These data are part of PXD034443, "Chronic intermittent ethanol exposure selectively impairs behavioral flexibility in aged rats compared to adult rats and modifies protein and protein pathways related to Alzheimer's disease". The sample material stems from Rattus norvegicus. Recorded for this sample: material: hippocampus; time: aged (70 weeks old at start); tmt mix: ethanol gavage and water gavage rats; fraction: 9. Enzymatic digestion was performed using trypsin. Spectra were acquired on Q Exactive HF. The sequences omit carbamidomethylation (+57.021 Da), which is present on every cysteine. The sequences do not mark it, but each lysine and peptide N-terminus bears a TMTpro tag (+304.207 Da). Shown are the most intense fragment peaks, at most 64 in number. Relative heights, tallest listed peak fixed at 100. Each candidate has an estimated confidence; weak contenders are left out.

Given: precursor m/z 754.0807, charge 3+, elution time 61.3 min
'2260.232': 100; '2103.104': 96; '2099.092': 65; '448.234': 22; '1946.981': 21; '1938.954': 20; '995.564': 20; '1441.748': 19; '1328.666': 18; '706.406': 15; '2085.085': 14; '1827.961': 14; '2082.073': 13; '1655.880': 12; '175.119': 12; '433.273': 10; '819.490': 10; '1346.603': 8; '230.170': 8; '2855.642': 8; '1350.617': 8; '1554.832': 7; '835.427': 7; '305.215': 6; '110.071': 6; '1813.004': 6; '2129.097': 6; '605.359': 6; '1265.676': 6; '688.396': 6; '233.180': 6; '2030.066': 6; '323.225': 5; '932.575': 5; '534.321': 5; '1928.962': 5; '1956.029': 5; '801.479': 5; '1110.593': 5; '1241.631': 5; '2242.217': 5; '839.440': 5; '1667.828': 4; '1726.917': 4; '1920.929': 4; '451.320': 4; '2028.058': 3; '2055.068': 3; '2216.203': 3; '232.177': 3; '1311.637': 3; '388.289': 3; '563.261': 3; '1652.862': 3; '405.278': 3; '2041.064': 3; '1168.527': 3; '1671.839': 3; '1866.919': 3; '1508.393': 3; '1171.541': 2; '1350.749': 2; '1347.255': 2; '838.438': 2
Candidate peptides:
1) QTATILSMDKDCLR	99%
Formula: C83[13C]14H168N22[15N]4O30S2
Precursor error: -0.4 ppm
Residues the ladder does not order: C12-L13
Labelled peaks:
2260.232,precursor
448.234,y3
995.564,y5
1441.748,y9
1328.666,y8
706.406,b4
1827.961,y13
1655.880,y11
175.119,y1
433.273,b1
819.490,b5
1554.832,y10
305.215,tag ion
1813.004,b11
605.359,b3
1265.676,b9
688.396,b4-18
932.575,b6
534.321,b2
801.479,b5-18
1110.593,y6
1241.631,y7
1726.917,y12
1311.637,y8-17
563.261,y4
405.278,a1